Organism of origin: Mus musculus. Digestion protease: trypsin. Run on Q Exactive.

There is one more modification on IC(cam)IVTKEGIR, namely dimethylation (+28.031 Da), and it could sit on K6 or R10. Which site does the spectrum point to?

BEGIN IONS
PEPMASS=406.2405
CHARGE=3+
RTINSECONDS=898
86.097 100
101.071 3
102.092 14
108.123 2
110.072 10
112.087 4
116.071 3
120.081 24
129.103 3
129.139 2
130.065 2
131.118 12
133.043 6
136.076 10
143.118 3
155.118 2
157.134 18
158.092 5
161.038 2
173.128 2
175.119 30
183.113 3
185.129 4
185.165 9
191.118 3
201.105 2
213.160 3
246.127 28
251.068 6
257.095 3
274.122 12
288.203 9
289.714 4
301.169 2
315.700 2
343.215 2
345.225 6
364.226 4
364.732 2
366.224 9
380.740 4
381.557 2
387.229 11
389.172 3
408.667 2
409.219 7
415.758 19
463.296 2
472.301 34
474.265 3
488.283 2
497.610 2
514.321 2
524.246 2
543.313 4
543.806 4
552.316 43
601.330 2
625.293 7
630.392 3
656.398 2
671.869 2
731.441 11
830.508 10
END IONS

The ions y1 at 175.119, y2 at 288.203 and y3 at 345.225 fit K6 and not R10. Localized to K6: IC(cam)IVTK(me2)EGIR.

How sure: fairly confident
Annotation: imm. L/I = 86.097 | imm. R-NH3 = 112.087 | imm. C(cam) = 133.043 | y1-NH3 = 158.092 | y1 = 175.119 | int(IV-CO) = 185.165 | int(IV) = 213.160 | a2 = 246.127 | b2 = 274.122 | y2 = 288.203 | y5 2+ = 315.700 | y3 = 345.225 | y6 2+ = 366.224 | y7 2+ = 415.758 | y8-H2O 2+ = 463.296 | y8 2+ = 472.301 | y4 = 474.265 | y9-H2O 2+ = 543.313 | y9-NH3 2+ = 543.806 | y9 2+ = 552.316 | y5 = 630.392 | y6 = 731.441 | y7 = 830.508